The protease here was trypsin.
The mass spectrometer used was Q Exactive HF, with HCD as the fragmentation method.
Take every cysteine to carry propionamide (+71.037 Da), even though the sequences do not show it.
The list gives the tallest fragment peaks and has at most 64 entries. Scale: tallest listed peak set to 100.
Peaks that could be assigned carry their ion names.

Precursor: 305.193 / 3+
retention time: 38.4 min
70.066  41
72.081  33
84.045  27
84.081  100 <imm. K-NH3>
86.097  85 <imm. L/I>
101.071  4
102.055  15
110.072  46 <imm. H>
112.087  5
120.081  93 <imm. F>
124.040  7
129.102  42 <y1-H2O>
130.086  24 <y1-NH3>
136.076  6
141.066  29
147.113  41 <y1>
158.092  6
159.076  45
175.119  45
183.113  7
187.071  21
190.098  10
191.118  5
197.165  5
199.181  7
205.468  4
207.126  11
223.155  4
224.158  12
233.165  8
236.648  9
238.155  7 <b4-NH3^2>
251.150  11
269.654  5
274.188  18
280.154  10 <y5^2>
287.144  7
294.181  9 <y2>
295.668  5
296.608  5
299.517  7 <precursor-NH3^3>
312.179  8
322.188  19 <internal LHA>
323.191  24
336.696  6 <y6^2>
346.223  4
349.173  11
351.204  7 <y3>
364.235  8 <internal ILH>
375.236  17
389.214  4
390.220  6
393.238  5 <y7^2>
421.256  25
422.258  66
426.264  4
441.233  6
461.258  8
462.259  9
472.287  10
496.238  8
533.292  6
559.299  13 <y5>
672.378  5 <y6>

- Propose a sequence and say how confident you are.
  KILHAGFK
Match confidence: firm, 98%
Competing matches: n/a

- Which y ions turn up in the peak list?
  y1, y2, y3, y5, y6 and y7.